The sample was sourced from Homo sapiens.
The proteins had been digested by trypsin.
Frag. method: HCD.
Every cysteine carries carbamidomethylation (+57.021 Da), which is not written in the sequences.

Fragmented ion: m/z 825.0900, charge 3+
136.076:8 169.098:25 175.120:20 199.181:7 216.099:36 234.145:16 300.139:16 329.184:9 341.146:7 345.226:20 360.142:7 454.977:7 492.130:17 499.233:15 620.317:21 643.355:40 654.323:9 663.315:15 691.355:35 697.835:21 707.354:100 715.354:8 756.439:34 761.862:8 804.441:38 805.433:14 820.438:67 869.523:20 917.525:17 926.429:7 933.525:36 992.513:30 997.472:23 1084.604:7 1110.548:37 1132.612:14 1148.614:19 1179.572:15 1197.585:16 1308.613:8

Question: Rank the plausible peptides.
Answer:
1. PAMLASHMSALSQSQLISQM(+15.99)GIR	98%

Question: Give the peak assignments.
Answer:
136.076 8 ?
169.098 25 b2
175.120 20 y1
199.181 7 ?
216.099 36 int SQ
234.145 16 ?
300.139 16 b3
329.184 9 int LSQ
341.146 7 ?
345.226 20 y3
360.142 7 ?
454.977 7 ?
492.130 17 ?
499.233 15 b10++
620.317 21 y5
643.355 40 y6-CH4SO
654.323 9 b13-H2O++
663.315 15 ?
691.355 35 ?
697.835 21 b14-H2O++
707.354 100 y6
715.354 8 ?
756.439 34 y7-CH4SO
761.862 8 b15-H2O++
804.441 38 ?
805.433 14 ?
820.438 67 y7
869.523 20 y8-CH4SO
917.525 17 ?
926.429 7 b9
933.525 36 y8
992.513 30 ?
997.472 23 b10
1084.604 7 ?
1110.548 37 b11
1132.612 14 ?
1148.614 19 y10
1179.572 15 b12-H2O
1197.585 16 b12
1308.613 8 b13-NH3

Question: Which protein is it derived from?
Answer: TOX high mobility group box family member 2 (TOX2, Q96NM4), residues 170 to 192.

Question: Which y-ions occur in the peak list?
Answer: y1, y3, y5, y6, y7, y8 and y10.

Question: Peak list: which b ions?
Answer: b2, b3, b9, b10, b11 and b12.